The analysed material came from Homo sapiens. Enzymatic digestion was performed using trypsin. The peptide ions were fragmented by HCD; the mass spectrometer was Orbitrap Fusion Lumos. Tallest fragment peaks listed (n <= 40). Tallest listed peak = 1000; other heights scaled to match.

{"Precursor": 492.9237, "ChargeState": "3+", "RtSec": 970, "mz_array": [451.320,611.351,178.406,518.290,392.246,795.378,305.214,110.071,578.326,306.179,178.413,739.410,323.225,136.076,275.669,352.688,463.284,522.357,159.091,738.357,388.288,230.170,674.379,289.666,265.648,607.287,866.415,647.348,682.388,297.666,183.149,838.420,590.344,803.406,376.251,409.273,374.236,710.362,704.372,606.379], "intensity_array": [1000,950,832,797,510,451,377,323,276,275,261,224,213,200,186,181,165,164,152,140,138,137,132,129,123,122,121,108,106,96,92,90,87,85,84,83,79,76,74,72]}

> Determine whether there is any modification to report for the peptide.
Yes (a TMTpro tag on the N-terminus, carbamidomethylation on C3, carbamidomethylation on C6 and a TMTpro tag on K7).

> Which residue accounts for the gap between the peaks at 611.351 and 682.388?
The difference is 71.037, which corresponds to alanine (A), residue mass 71.037.

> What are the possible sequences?
(+304.21)-SWC(+57.02)GAC(+57.02)K(+304.21) 99%

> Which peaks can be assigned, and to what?
451.320 y1; 611.351 y2; 306.179 y2^2; 682.388 y3; 739.410 y4; 392.246 b1; 578.326 b2; 738.357 b3; 795.378 b4; 866.415 b5; 297.666 y2-NH3^2; 710.362 a3; 838.420 a5; 159.091 imm. W; 305.214 whole tag

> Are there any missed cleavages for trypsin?
None were missed.

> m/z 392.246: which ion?
mz=392.246; ion=b1; description=the first residue (S), charge 1+

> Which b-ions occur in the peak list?
b1, b2, b3, b4 and b5.